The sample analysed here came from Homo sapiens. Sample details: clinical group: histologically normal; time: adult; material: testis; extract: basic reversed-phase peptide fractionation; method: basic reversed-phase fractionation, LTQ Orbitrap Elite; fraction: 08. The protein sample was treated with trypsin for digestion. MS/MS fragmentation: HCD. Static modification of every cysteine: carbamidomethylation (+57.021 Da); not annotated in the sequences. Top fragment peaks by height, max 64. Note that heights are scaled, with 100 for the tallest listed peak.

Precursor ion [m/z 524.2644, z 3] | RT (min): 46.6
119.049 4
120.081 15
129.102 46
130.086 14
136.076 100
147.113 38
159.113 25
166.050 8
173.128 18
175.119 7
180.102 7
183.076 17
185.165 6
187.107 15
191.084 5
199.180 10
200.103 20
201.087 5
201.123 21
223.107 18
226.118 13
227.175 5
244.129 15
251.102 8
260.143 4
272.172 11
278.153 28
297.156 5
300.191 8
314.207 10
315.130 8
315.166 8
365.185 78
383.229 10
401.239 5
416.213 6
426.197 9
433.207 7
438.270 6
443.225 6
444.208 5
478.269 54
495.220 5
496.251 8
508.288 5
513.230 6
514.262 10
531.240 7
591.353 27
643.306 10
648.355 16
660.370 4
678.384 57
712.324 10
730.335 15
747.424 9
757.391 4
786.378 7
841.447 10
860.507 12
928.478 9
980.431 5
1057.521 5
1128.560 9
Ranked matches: {"AQDKAESYSLISMK": 0.99}
Molecular formula: C67H111N17O24S | Share of listed intensity explained: 77% | Bonds covered: 12 of 13 | Order not fixed by the main ion series: A1-Q2
Ions assigned:
136.076: immonium Y
365.185: y3
678.384: y6
478.269: y4
129.102: y1-H2O
147.113: y1
278.153: y2
591.353: y5
201.123: internal SL
200.103: b2
223.107: internal SY-CO
173.128: internal SL-CO
183.076: b2-NH3
244.129: internal DK
730.335: b7
130.086: y1-NH3
514.262: b5
712.324: b7-H2O
841.447: y7
643.306: b6
314.207: internal SLI
199.180: internal LI-CO
928.478: y8
426.197: b4-NH3
1128.560: y10
496.251: b5-H2O
315.166: internal DKA
251.102: internal SY
315.130: b3
416.213: internal KAES
443.225: b4
227.175: internal LI
401.239: internal SLIS
980.431: b9
1057.521: y9
444.208: internal DKAE
201.087: internal AE
260.143: y2-H2O
660.370: y6-H2O